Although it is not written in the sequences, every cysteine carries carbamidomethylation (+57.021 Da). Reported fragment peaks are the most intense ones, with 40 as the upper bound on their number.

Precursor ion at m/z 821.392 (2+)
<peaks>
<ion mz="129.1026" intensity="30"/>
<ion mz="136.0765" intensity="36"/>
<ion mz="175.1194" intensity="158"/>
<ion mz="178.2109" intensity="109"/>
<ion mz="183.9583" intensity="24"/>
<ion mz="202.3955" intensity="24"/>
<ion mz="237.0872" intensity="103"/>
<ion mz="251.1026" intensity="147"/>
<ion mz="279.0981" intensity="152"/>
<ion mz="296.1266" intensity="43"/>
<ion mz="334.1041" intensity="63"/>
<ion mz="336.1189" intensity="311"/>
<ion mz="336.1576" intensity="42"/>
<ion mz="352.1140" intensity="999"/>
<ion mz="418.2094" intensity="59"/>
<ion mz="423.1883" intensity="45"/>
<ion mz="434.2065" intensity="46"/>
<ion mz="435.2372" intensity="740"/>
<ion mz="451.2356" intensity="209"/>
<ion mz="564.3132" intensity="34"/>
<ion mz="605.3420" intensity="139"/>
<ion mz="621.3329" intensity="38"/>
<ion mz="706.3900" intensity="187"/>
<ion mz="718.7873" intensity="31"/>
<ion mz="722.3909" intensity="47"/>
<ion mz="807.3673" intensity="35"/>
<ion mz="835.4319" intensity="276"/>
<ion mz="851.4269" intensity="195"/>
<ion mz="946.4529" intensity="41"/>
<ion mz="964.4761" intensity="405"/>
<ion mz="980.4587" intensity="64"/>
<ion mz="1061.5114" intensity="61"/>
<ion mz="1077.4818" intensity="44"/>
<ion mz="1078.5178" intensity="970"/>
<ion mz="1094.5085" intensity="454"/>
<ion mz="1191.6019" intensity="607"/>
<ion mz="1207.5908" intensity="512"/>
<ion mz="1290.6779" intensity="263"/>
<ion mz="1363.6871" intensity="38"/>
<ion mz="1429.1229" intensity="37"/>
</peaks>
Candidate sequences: no reliable match

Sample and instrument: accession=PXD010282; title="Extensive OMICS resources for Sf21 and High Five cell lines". Species listed for the study: Spodoptera frugiperda and Trichoplusia ni. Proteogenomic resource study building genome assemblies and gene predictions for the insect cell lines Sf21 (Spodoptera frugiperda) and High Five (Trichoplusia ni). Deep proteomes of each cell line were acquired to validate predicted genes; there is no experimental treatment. Experimental condition: strain: High Five; material: cells; extract: tryptic peptides, high pH reversed-phase prefractionated; method: MaxQuant Andromeda peak list, HCD FTMS. Enzymatic digestion was performed using trypsin. Fragments with a clear isotope pattern were recalculated as singly charged ions.